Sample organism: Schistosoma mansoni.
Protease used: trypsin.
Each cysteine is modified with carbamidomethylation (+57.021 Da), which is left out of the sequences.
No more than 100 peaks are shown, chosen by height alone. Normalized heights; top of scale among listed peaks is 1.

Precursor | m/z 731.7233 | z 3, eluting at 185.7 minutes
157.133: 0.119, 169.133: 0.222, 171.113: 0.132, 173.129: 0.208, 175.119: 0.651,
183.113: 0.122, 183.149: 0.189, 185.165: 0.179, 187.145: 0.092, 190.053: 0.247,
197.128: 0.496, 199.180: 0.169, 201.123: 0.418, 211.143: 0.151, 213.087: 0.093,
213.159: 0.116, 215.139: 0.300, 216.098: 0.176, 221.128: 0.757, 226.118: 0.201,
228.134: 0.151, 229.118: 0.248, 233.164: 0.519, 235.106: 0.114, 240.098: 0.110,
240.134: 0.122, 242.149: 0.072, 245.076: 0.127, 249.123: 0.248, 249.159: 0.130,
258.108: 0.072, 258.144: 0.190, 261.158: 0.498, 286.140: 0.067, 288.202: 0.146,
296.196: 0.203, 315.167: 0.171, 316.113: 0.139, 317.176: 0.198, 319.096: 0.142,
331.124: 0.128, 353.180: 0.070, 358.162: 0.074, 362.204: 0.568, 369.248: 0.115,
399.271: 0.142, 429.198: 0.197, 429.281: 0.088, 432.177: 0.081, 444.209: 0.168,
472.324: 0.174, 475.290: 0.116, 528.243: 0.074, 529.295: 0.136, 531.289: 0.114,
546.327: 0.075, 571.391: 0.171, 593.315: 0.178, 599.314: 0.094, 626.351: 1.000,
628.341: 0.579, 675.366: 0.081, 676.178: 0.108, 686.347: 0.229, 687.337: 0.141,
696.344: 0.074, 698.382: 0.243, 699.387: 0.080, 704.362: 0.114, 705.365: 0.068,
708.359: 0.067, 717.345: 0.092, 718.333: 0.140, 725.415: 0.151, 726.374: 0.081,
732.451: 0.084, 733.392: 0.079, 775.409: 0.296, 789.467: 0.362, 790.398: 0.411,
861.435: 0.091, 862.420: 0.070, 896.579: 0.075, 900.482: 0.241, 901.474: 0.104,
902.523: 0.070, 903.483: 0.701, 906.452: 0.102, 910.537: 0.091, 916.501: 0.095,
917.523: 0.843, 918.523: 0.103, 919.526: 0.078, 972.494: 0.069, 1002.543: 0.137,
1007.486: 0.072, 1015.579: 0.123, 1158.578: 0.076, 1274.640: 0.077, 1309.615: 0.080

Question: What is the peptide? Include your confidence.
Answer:
  (pyro)-QYKPVVYSNTIQSMVAILR [0.90]

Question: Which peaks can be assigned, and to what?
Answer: 175.12: y1+; 288.20: y2+; 472.32: y4+; 571.39: y5+; 599.31: b5+; 698.38: b6+; 699.39: b6+ isotope; 789.47: y7+; 861.44: b7+; 900.48: y8-NH3+; 917.52: y8+; 918.52: y8+ isotope; 919.53: y8+ 2nd isotope

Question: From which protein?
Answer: Putative trimeric G-protein alpha o subunit (A0A3Q0KCR4), residues 68 to 86; number of other genes with the same peptide: 1.

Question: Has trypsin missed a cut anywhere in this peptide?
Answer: No.

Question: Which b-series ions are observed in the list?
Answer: b5, b6 and b7.

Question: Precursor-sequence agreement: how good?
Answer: With a calculated m/z of 731.7294, the error comes to -8.3 ppm.